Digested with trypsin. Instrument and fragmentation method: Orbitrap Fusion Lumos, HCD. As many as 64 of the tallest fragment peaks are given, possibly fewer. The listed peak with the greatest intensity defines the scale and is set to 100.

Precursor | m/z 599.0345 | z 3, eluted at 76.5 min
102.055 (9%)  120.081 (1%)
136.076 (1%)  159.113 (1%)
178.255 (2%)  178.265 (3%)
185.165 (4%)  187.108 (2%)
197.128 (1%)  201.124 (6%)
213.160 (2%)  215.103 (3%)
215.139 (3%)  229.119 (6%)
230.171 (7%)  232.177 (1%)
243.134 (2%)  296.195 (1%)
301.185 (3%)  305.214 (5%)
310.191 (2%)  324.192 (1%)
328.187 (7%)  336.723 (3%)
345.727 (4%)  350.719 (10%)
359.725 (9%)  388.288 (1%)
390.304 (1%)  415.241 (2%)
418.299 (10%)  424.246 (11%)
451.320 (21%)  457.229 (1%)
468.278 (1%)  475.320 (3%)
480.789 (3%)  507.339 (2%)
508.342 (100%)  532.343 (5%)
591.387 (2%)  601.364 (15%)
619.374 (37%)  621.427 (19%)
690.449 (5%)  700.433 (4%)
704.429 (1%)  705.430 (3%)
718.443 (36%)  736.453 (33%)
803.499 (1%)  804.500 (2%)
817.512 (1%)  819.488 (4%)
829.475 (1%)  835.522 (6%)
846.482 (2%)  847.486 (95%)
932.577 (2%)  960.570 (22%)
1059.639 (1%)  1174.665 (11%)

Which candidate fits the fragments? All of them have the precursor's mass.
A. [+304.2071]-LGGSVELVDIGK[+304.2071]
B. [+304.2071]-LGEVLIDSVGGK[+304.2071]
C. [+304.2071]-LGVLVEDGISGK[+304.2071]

The answer is [+304.2071]-LGGSVELVDIGK[+304.2071], option A. Compare the matched b and y ions: 14 for A, 4 for B and 4 for C.

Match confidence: almost certain, 99%
Annotated peaks:
- immonium E, 102.06
- int SV-CO, 159.11
- int LV-CO, 185.17
- int SV, 187.11
- int VE-CO, 201.12
- int LV, 213.16
- int VD, 215.10
- int EL-CO, 215.14
- int VE, 229.12
- int EL, 243.13
- whole tag, 305.21
- int LVD, 328.19
- y4-H2O++, 359.73
- a1, 390.30
- b1, 418.30
- y1, 451.32
- int ELVD, 457.23
- b2, 475.32
- y2, 508.34
- b3, 532.34
- b4-H2O, 601.36
- b4, 619.37
- y3, 621.43
- a5, 690.45
- b5-H2O, 700.43
- b5, 718.44
- y4, 736.45
- y5-H2O, 817.51
- a6, 819.49
- b6-H2O, 829.48
- y5, 835.52
- b6, 847.49
- a7, 932.58
- b7, 960.57
- b8, 1059.64
- b9, 1174.67